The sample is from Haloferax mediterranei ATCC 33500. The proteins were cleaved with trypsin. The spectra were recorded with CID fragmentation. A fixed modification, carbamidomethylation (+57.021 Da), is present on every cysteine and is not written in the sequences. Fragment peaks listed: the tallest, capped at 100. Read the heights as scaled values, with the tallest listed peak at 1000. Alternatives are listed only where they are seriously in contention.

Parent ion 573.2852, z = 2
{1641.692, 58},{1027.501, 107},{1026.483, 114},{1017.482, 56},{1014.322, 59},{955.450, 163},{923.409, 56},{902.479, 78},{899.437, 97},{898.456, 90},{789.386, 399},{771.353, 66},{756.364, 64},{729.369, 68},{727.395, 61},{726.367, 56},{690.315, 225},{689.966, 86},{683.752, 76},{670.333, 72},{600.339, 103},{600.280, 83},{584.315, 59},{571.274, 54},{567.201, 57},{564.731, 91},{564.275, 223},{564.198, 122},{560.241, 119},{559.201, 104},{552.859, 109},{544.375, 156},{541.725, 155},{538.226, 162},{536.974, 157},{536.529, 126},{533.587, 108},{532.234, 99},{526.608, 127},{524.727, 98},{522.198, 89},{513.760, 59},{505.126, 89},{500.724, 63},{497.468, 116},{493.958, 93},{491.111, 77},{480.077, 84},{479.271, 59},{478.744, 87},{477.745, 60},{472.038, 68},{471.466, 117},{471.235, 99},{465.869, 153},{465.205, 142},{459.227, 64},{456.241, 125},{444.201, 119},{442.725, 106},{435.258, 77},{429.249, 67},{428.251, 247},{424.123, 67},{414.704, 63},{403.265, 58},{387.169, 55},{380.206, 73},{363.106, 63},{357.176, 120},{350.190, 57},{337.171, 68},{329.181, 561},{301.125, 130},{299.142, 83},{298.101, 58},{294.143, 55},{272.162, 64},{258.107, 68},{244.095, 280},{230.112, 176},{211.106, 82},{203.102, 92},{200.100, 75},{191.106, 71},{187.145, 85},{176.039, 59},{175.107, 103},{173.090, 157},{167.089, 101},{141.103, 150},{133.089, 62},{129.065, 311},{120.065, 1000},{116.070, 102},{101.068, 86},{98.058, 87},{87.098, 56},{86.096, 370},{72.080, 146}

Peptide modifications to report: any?
No, nothing to report.

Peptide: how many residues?
The peptide is 12 residues long.

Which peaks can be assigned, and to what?
imm. V (72.080), imm. L/I (86.096), imm. L/I isotope (87.098), y1 (120.065), b2 (129.065), y2-H2O (173.090), y2 (191.106), internal-AAG (200.100), y3-H2O (230.112), b3 (244.095), a4 (329.181), b4 (357.176), a5 (428.251), b5 (456.241), internal-VYHA (471.235), b11^2+ (513.760), parent-H2O^2+ (564.275), y7 (690.315), b7 (756.364), y8 (789.386), b9 (898.456), y9 (902.479), b10 (955.450), y10 (1017.482), b11 (1026.483)

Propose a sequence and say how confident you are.
GADIVYHAAGAT
Posterior probability: 99%

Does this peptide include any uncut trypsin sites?
Count: 0.

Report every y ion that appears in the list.
y1, y2, y7, y8, y9 and y10.